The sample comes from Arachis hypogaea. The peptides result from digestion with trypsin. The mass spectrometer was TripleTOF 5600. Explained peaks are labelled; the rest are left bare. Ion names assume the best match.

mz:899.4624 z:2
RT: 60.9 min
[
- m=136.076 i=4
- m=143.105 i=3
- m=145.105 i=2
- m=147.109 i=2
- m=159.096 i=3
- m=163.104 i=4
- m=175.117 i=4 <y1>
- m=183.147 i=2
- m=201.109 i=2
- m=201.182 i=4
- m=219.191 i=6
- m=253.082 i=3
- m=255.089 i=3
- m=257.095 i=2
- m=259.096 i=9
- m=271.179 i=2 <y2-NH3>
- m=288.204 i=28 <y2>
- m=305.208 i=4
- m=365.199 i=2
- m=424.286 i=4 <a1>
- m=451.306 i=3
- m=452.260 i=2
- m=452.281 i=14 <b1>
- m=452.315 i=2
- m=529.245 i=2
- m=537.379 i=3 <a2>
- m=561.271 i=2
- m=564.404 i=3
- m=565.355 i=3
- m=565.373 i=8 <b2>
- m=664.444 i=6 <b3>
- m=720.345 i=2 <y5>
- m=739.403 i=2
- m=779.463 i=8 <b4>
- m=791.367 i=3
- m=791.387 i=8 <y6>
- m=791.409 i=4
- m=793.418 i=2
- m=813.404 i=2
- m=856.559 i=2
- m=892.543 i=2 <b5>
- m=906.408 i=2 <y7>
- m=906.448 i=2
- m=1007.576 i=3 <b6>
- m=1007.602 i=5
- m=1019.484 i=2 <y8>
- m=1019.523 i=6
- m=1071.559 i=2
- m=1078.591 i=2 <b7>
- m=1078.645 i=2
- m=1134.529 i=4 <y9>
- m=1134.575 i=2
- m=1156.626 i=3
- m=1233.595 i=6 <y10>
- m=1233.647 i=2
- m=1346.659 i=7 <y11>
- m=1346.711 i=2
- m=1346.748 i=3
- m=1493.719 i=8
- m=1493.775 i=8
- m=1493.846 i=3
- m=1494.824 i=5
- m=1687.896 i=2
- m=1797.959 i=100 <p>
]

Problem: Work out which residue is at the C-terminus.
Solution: It is arginine (R).

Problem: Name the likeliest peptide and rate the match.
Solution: (+304.21)-FLVDIDAWMDLR [99%]

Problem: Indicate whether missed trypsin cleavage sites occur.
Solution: No missed sites.

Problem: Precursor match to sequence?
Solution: From the calculated m/z, 899.4792, an error of -18.6 ppm follows.

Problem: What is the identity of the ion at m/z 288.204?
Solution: m/z 288.204 is labelled y2, which refers to the last 2 residues (LR), charge 1+.